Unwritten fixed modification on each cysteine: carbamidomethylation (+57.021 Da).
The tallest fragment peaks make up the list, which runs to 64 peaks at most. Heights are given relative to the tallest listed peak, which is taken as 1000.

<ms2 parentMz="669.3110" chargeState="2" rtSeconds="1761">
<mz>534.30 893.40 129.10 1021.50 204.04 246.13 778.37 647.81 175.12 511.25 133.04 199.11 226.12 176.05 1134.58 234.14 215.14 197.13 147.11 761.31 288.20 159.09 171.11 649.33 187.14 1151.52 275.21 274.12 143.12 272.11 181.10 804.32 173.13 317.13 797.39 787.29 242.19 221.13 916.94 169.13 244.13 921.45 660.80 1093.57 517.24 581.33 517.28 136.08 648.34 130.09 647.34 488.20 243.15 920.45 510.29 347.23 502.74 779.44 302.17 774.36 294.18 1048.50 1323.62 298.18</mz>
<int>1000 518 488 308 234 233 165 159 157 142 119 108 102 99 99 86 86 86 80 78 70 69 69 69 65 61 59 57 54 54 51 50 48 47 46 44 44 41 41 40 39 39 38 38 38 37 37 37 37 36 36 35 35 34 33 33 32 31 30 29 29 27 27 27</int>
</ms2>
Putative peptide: [+43.0058]-CLKDEDPYVR
Confidence: 99%
Modifications: carbamylation on the N-terminus | Monoisotopic mass: 1336.6082 Da | Precursor mass error: -0.5 ppm | Explained intensity: 53% | Bonds covered: 7 of 9 | Neutral mass: 1336.607 Da | Residues whose order the peaks leave open: P7-V9
Peak labels:
- y1, 175.12
- y4, 534.30
- y5, 649.33
- y6, 778.37
- y7, 893.40
- y8, 1021.50
- y8²⁺, 511.25
- y9, 1134.58
- b1, 204.04
- b2, 317.13
- b6, 804.32
- y4-NH3, 517.28
- y8-NH3²⁺, 502.74
- b6-NH3, 787.29
- a1, 176.05
- precursor-NH3²⁺, 660.80
- internal LK, 242.19
- internal KD, 244.13
- internal KDED, 488.20
- immonium C(cam), 133.04
- immonium Y, 136.08

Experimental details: Sampled organism(s): Homo sapiens. The sample: clinical group: histologically normal; time: adult; material: natural killer cells; extract: basic reversed-phase peptide fractionation; method: basic reversed-phase fractionation, LTQ Orbitrap Elite; fraction: 02. Proteolytic enzyme: trypsin. Fragmentation used: HCD.